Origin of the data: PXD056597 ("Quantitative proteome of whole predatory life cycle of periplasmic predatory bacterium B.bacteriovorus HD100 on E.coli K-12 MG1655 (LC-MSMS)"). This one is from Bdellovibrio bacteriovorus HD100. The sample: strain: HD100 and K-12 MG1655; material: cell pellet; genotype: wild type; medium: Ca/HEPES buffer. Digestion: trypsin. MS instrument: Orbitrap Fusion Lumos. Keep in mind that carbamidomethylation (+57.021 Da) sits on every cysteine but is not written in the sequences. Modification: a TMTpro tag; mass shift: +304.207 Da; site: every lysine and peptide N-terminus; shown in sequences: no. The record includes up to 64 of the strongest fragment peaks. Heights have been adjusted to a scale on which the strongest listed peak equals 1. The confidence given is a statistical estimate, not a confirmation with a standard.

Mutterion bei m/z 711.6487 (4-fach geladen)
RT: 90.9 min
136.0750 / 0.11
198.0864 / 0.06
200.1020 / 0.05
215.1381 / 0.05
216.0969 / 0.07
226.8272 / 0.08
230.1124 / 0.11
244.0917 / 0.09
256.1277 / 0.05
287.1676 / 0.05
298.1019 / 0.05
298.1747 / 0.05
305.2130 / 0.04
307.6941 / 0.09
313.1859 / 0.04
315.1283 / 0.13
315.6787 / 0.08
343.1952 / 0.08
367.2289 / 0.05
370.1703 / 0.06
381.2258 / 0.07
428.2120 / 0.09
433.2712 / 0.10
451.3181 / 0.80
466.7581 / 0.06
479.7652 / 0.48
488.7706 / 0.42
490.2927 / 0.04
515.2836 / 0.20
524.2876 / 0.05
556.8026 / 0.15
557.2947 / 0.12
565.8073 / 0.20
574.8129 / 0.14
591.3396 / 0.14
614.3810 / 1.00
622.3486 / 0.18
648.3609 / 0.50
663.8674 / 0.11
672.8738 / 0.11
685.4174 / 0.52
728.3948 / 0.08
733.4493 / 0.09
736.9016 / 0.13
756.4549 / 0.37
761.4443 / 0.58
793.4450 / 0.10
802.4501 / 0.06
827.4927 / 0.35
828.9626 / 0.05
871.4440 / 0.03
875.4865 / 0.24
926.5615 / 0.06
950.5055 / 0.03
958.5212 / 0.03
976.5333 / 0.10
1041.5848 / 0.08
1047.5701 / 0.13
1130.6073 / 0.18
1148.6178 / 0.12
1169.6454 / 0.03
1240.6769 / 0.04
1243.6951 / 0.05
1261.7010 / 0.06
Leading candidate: QGTGINTATITQIAQDVAAAYK
How sure: near certain
Calculated monoisotopic mass: 2842.5686 Da
Bond coverage: 19 of 21
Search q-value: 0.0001
Taxon: Bdellovibrio bacteriovorus
Observed mass: 2842.566 Da
Assignments: 614.38 [y2], 451.32 [y1], 761.44 [b5], 685.42 [y3], 648.36 [b4], 756.45 [y4], 827.49 [y5], 875.49 [b6], 1130.61 [b9-H2O], 591.34 [b3], 1047.57 [b8], 315.13 [internal AQD], 1148.62 [b9], 136.08 [immonium Y], 230.11 [internal TQ], 433.27 [b1], 976.53 [b7], 307.69 [y2++], 733.45 [a5], 428.21 [internal IAQD], 244.09 [internal QD], 343.20 [internal ITQ], 1041.58 [y7], 216.10 [internal NT], 198.09 [internal NT-H2O], 926.56 [y6], 1261.70 [b10], 1243.70 [b10-H2O], 215.14 [internal TI], 200.10 [internal AQ], 490.29 [b2], 313.19 [internal QIA], 1240.68 [y9], 305.21 [tag ion], 1169.65 [y8], 958.52 [b7-H2O]